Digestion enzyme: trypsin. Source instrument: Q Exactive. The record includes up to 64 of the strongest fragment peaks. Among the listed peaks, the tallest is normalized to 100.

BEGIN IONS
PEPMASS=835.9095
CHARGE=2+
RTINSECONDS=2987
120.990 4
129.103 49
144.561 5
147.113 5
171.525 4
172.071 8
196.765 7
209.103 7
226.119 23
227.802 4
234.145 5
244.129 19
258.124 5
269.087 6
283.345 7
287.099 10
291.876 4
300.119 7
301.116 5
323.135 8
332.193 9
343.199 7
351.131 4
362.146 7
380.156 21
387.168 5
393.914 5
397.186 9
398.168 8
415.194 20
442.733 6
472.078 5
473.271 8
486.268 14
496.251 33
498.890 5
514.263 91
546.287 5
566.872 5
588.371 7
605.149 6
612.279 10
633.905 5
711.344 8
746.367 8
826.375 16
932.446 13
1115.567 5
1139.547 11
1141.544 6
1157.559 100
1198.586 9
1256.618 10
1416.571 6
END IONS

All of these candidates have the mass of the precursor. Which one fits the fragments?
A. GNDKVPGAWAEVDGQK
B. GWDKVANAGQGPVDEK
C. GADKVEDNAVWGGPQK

A - GNDKVPGAWAEVDGQK.

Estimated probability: 99%
Ion assignments:
  129.103 y1-H2O
  147.113 y1
  172.071 b2
  226.119 int PGA
  244.129 int DK
  258.124 int AW
  269.087 b3-H2O
  287.099 b3
  301.116 int DGQ
  332.193 y3
  343.199 int DKV
  387.168 int WAE
  397.186 b4-H2O
  398.168 b4-NH3
  415.194 b4
  486.268 a5
  496.251 b5-H2O
  514.263 b5
  546.287 y5
  612.279 int PGAWAE
  746.367 y7
  932.446 y8
  1139.547 y11-H2O
  1157.559 y11
  1256.618 y12